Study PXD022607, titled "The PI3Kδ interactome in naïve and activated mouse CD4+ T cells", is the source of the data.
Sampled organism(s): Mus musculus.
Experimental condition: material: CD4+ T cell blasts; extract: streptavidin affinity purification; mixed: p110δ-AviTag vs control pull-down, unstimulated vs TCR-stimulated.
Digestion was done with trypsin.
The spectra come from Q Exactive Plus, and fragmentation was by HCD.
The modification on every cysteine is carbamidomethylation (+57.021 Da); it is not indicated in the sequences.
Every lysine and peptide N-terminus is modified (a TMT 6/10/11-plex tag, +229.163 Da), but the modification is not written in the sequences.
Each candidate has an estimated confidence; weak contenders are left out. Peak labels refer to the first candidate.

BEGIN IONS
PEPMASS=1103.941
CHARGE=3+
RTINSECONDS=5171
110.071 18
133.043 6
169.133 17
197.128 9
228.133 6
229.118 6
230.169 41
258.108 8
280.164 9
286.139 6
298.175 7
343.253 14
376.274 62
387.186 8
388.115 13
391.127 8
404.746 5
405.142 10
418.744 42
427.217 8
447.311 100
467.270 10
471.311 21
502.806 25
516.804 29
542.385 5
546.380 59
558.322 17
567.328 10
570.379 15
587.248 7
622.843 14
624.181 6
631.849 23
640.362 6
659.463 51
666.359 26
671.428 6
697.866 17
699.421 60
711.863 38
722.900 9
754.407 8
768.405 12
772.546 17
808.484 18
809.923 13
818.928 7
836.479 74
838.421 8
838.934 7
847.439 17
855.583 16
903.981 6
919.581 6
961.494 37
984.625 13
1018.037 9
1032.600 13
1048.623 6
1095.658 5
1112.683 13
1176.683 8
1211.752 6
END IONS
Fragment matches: 376.27 -> y1+ +K, 447.31 -> y2+ +A, 546.38 -> y3+ +V, 659.46 -> y4+ +L, 772.55 -> y5+ +I, 919.58 -> y6+ +M(ox), 1048.62 -> y7+ +E, 1176.68 -> y8+ +Q, 343.25 -> b1+ +L, 471.31 -> b2+ +Q, 570.38 -> b3+ +V, 699.42 -> b4+ +E, 836.48 -> b5+ +H, 418.74 -> b5++, 467.27 -> b6++ +P, 1032.60 -> b7+ +V, 516.80 -> b7++, 567.33 -> b8++ +T, 631.85 -> b9++ +E, 711.86 -> b10++ +C, 768.41 -> b11++ +I, 818.93 -> b12++ +T, 847.44 -> b13++ +G, 903.98 -> b14++ +L, 961.49 -> b15++ +D, 1018.04 -> b16++ +L, 855.58 -> y6-CH4SO+, 984.63 -> y7-CH4SO+, 1112.68 -> y8-CH4SO+, 1211.75 -> y9-CH4SO+, 558.32 -> b8-H2O++, 622.84 -> b9-H2O++, 809.92 -> b12-H2O++, 838.93 -> b13-NH3++, 542.39 -> a3+, 671.43 -> a4+, 808.48 -> a5+, 169.13 -> internal PV-CO, 197.13 -> internal PV, 228.13 -> internal QV, 229.12 -> internal VE, 258.11 -> internal QE, 280.16 -> internal PVT-H2O, 286.14 -> internal GLD, 298.18 -> internal PVT, 387.19 -> internal TGLD, 391.13 -> internal TEC, 405.14 -> internal QEM(ox), 427.22 -> internal PVTE, 587.25 -> internal PVTEC, 110.07 -> Imm-H, 133.04 -> Imm-C(cam), 230.17 -> cleaved tag
Peptide: LQVEHPVTECITGLDLVQEM(ox)ILVAK (prob. 99%)
Bonds covered: 24 of 24; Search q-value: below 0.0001; Source protein: Propionyl-CoA carboxylase alpha chain, mitochondrial (Pcca, Q91ZA3); Precursor neutral mass: 3308.801 Da; Residues the ladder does not order: none